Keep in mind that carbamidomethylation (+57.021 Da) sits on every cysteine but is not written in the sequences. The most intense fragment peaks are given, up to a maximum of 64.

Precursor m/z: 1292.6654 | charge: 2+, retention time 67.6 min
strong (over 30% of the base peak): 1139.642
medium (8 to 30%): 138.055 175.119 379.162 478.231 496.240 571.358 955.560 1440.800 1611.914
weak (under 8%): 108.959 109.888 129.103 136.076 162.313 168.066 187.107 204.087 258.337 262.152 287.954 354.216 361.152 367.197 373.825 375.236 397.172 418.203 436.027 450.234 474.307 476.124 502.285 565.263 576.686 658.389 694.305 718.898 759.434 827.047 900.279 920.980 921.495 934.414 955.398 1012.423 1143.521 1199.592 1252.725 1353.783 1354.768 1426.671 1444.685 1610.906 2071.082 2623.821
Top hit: EPTSVSENEGISTIPSPVTSPVLSR at M+1
Conf.: strong, 90%
Monoisotopic mass: 2582.3075 Da | Intensity explained: 66% | Protein: Phospholipase DDHD1 (DDHD1, Q8NEL9) | Protein positions: 708-732 | Taxon: Homo sapiens | Measured neutral mass: 2583.316 Da (M+1 peak)
Marked peaks: 175.119 is y1; 187.107 is internal SV; 262.152 is y2; 375.236 is y3; 397.172 is b4-H2O; 474.307 is y4; 496.240 is b5-H2O; 571.358 is y5; 658.389 is y6; 759.434 is y7; 955.398 is b9-H2O; 955.560 is y9; 1012.423 is b10-H2O; 1139.642 is y11; 1143.521 is b11; 1252.725 is y12; 1353.783 is y13; 1426.671 is b14-H2O; 1440.800 is y14; 1444.685 is b14; 1610.906 is y16; 1611.914 is y16 isotope

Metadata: Source species: Homo sapiens. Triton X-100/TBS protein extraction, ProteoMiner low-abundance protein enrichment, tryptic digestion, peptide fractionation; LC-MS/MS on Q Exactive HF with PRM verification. The sample: material: kidney tissue; method: LC-MS/MS, Q Exactive HF. The digest was prepared with trypsin. Peptide fragmentation: HCD.